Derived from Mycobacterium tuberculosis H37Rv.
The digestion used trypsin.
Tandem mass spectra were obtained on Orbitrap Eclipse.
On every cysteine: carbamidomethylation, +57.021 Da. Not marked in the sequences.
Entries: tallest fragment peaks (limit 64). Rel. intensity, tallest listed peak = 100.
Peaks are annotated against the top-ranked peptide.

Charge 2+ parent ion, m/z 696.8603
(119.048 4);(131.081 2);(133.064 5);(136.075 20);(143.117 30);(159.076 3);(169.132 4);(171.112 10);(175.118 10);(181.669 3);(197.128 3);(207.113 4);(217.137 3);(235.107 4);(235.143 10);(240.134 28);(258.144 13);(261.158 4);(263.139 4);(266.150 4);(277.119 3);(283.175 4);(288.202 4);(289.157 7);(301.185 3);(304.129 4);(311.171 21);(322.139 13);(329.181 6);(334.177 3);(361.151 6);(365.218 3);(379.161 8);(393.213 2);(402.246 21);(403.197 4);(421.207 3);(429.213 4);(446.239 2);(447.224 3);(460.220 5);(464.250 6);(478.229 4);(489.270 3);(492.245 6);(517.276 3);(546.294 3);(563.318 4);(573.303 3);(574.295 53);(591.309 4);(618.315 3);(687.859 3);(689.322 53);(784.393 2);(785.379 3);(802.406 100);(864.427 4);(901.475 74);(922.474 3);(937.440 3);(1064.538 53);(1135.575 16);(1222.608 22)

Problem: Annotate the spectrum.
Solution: 802.406 [y7] | 901.475 [y8] | 1064.538 [y9] | 574.295 [y5] | 689.322 [y6] | 143.117 [a2] | 240.134 [b3-H2O] | 1222.608 [y11] | 402.246 [y3] | 311.171 [b4-H2O] | 136.075 [immonium Y] | 1135.575 [y10] | 322.139 [int(SAY)] | 258.144 [b3] | 171.112 [b2] | 235.143 [int(YV-CO)] | 175.118 [y1] | 464.250 [a5] | 492.245 [b5] | 329.181 [b4] | 207.113 [int(AY-CO)] | 304.129 [int(SAY-H2O)] | 263.139 [int(YV)] | 288.202 [y2] | 591.309 [b6] | 235.107 [int(AY)] | 563.318 [a6] | 421.207 [int(SAYV)] | 159.076 [int(SA)] | 573.303 [b6-H2O] | 785.379 [y7-NH3] | 334.177 [int(AYV)] | 687.859 [precursor-H2O²⁺] | 517.276 [y4] | 301.185 [a4] | 131.081 [int(SA-CO)] | 784.393 [y7-H2O]

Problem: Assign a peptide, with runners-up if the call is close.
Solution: GISAYVLDGDNLR (firm)

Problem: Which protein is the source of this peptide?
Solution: Bifunctional enzyme CysN/CysC (cysNC, P9WNM5), residues 471 to 483.

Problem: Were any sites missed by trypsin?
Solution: It has none.

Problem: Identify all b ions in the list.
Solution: b2, b3, b4, b5 and b6.